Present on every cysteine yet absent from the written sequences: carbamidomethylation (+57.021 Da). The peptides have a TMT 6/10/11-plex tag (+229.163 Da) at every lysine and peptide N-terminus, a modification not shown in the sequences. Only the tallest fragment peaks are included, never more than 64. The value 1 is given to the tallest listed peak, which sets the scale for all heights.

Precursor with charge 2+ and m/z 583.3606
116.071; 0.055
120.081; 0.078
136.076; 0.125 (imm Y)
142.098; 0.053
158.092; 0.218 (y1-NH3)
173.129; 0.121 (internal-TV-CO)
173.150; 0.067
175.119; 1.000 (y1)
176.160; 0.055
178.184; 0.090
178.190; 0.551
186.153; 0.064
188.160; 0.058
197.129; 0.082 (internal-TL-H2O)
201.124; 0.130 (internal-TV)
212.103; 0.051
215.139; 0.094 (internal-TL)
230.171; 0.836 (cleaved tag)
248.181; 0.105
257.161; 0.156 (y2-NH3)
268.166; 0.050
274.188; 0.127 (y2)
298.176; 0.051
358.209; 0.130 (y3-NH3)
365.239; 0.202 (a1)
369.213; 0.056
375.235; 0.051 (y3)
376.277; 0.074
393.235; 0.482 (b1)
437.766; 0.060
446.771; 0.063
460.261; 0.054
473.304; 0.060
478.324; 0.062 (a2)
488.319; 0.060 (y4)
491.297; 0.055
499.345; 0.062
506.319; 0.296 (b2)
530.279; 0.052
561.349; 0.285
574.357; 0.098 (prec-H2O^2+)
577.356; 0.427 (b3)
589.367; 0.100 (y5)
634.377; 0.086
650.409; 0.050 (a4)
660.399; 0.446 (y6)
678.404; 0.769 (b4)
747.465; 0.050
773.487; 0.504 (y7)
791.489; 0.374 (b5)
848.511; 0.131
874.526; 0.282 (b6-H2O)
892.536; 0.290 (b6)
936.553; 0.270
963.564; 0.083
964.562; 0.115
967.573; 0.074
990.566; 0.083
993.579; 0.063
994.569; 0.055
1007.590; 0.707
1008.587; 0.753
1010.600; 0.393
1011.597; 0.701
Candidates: {"YLATLTVR": "very high"}
Modified residues: only the fixed ones
Theoretical neutral mass: 1164.7069 Da
Precursor error: -0.3 ppm
Backbone bonds with an ion: 7 of 7
Organism: Homo sapiens
Order not shown by the fragments: none

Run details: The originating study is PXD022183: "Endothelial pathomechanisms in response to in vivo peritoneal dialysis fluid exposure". Derived from Homo sapiens. enzyme=trypsin. Setup: Q Exactive, HCD.